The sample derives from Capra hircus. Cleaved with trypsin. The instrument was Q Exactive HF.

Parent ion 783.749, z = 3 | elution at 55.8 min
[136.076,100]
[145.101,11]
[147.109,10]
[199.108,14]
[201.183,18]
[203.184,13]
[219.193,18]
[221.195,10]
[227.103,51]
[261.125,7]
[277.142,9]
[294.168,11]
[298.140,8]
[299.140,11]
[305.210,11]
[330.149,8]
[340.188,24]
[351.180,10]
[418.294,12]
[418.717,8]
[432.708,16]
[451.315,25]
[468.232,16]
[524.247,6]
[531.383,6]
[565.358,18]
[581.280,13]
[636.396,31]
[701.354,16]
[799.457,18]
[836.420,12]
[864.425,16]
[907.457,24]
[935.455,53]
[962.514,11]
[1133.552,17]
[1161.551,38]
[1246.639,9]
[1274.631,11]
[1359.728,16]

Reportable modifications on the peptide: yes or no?
Yes, modified as follows: an iTRAQ 8-plex tag on K16.

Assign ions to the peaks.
{"imm. Y": 136.076, "int PE-CO": 199.108, "int PE": 227.103, "int PY": 261.125, "b2-NH3": 277.142, "b2": 294.168, "int APE": 298.140, "int PEL": 340.188, "b5 2+": 351.180, "b6 2+": 432.708, "y1": 451.315, "b7 2+": 468.232, "y2": 565.358, "b9 2+": 581.280, "y3": 636.396, "b5": 701.354, "y4": 799.457, "a6": 836.420, "b6": 864.425, "a7": 907.457, "b7": 935.455, "y5": 962.514, "a9": 1133.552, "b9": 1161.551, "a10": 1246.639, "b10": 1274.631}

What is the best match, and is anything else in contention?
1) RHPYFYAPELLYYANK(itraq8), very high, 99%

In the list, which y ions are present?
y1, y2, y3, y4 and y5.

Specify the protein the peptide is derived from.
Albumin (ALB, P02769, Bos taurus), residues 168 to 183 (other genes whose proteins hold it: 3).

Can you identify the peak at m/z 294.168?
mz=294.168; ion=b2; description=the first 2 residues (RH), charge 1+